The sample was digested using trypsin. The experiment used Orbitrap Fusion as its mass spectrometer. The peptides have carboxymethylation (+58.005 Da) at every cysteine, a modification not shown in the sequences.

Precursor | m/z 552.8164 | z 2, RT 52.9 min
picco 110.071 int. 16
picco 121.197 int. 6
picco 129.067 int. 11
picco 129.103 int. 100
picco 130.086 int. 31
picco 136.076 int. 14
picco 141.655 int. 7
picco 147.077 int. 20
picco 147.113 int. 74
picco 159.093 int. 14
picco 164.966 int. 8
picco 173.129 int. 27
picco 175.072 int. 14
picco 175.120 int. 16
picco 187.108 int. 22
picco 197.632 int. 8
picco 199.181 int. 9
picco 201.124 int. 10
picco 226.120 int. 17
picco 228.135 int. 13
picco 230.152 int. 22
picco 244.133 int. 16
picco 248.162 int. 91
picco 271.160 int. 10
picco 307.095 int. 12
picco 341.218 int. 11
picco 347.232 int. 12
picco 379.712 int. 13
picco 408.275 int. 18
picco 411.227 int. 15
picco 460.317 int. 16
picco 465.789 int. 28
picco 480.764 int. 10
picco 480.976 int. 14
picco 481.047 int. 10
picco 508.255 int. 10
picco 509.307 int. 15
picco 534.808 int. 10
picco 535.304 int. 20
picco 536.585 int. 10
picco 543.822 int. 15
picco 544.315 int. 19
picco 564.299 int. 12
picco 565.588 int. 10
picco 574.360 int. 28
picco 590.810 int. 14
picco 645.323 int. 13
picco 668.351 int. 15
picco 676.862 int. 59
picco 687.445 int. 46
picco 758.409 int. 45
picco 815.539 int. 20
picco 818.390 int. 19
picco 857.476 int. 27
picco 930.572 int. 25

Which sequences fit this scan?
SSDKLNLVTK, probability 99%

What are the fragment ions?
y1-H2O (129.103), y1-NH3 (130.086), a2 (147.077), y1 (147.113), internal VT-CO (173.129), b2 (175.072), internal VT (201.124), internal LN (228.135), y2-H2O (230.152), internal DK (244.133), y2 (248.162), internal LNL (341.218), y3 (347.232), b7(2+) (379.712), y7(2+) (408.275), y4 (460.317), y8(2+) (465.789), y9(2+) (509.307), p-H2O(2+) (543.822), p-NH3(2+) (544.315), y5 (574.360), b6 (645.323), y6 (687.445), b7 (758.409), y7 (815.539), b8 (857.476), y8 (930.572)

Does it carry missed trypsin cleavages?
The count is 1, after K4.